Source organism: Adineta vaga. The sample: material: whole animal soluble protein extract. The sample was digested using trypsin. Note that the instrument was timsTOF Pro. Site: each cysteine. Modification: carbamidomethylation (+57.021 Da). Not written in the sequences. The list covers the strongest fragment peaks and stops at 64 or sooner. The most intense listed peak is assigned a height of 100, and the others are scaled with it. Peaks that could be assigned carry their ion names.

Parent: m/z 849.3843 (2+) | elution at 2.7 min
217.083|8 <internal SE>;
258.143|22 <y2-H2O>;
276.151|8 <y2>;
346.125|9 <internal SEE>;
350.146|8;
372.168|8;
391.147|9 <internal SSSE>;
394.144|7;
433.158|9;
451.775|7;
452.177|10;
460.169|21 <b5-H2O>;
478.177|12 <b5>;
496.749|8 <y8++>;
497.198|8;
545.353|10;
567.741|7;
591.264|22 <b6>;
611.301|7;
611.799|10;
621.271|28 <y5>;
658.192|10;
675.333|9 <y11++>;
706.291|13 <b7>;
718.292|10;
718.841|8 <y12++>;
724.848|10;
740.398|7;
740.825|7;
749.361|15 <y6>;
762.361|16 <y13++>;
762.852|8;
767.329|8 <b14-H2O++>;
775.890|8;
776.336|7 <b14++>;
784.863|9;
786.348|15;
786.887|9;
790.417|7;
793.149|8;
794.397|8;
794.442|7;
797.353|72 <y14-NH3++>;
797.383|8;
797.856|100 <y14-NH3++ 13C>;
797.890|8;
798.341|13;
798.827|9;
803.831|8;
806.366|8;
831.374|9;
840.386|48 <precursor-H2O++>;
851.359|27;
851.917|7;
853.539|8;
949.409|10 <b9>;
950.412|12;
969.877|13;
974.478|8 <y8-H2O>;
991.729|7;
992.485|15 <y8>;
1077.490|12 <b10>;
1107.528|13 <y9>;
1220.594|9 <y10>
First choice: SSSSELDKDKSEEEK (high)
Bond coverage: 10 of 14; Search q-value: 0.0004; Neutral mass: 1696.754 Da; Order taken from the database: K8-D9, S11-E13